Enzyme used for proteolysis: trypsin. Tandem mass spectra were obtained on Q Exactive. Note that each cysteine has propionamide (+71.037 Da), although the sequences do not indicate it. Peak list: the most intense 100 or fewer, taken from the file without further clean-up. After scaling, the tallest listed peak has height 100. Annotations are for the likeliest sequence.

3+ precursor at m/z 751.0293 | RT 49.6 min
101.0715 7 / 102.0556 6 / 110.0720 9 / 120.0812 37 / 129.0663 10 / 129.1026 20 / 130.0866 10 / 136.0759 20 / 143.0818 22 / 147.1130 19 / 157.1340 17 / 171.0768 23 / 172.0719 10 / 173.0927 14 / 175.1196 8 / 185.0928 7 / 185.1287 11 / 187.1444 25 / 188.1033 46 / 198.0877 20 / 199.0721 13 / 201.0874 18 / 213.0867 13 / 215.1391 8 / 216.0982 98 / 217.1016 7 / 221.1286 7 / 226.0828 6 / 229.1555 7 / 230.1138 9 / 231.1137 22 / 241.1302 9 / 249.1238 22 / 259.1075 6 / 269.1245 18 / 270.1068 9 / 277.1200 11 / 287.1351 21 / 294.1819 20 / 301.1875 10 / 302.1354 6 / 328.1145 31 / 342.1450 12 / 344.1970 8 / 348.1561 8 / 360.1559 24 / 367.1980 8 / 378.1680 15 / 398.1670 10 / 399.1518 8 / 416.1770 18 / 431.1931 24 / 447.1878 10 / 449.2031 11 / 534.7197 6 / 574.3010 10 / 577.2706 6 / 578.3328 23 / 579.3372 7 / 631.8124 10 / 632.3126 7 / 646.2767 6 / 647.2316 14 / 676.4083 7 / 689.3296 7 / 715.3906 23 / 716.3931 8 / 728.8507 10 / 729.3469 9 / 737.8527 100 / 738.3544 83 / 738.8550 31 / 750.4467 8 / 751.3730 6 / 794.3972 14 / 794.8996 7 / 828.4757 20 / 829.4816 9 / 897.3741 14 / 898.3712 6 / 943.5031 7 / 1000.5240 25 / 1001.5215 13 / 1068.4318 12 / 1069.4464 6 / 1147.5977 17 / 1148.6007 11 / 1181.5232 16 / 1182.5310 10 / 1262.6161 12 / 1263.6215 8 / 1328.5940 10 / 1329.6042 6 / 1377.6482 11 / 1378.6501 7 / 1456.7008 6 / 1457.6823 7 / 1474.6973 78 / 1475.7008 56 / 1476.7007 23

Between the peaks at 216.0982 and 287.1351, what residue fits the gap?
Taking the difference yields 71.0369, in agreement with alanine (A), residue mass 71.0371.

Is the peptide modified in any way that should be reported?
No.

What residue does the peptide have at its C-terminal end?
Lysine [K].

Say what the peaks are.
102.0556 -> Imm-E | 110.0720 -> Imm-H | 120.0812 -> Imm-F | 129.1026 -> y1-H2O+ | 130.0866 -> y1-NH3+ | 147.1130 -> y1+ | 172.0719 -> internal GN | 173.0927 -> internal TA | 185.0928 -> internal PD-CO | 187.1444 -> internal TI-CO | 188.1033 -> a2+ | 198.0877 -> b2-H2O+ | 199.0721 -> b2-NH3+ | 201.0874 -> internal AE | 213.0867 -> internal PD | 215.1391 -> internal TI | 216.0982 -> b2+ | 217.1016 -> b2+ isotope | 221.1286 -> internal FT-CO | 231.1137 -> internal FT-H2O | 249.1238 -> internal FT | 259.1075 -> internal EF-H2O | 269.1245 -> b3-H2O+ | 270.1068 -> b3-NH3+ | 277.1200 -> internal EF | 287.1351 -> b3+ | 294.1819 -> y2+ | 302.1354 -> internal TAE | 328.1145 -> internal PDD | 348.1561 -> internal AEF | 360.1559 -> internal EFT-H2O | 378.1680 -> internal EFT | 398.1670 -> b4-H2O+ | 399.1518 -> b4-NH3+ | 416.1770 -> b4+ | 449.2031 -> internal TAEF | 574.3010 -> y10++ | 578.3328 -> y5+ | 579.3372 -> y5+ isotope | 631.8124 -> y11++ | 632.3126 -> y11++ isotope | 647.2316 -> internal PDDFGD | 689.3296 -> y12++ | 715.3906 -> y6+ | 716.3931 -> y6+ isotope | 728.8507 -> y13-H2O++ | 729.3469 -> y13-H2O++ isotope | 737.8527 -> y13++ | 738.3544 -> y13++ isotope | 738.8550 -> y13++ 2nd isotope | 794.3972 -> y14++ | 794.8996 -> y14++ isotope | 828.4757 -> y7+ | 829.4816 -> y7+ isotope | 943.5031 -> y8+ | 1000.5240 -> y9+ | 1001.5215 -> y9+ isotope | 1147.5977 -> y10+ | 1148.6007 -> y10+ isotope | 1262.6161 -> y11+ | 1263.6215 -> y11+ isotope | 1377.6482 -> y12+ | 1378.6501 -> y12+ isotope | 1456.7008 -> y13-H2O+ | 1457.6823 -> y13-NH3+ | 1474.6973 -> y13+ | 1475.7008 -> y13+ isotope | 1476.7007 -> y13+ 2nd isotope

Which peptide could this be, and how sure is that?
#1 NTAEFTIPDDFGDLHGNIFK	near certain, 99%

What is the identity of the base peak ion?
m/z 737.8527 represents y13++, namely the last 13 residues (PDDFGDLHGNIFK), charge 2+.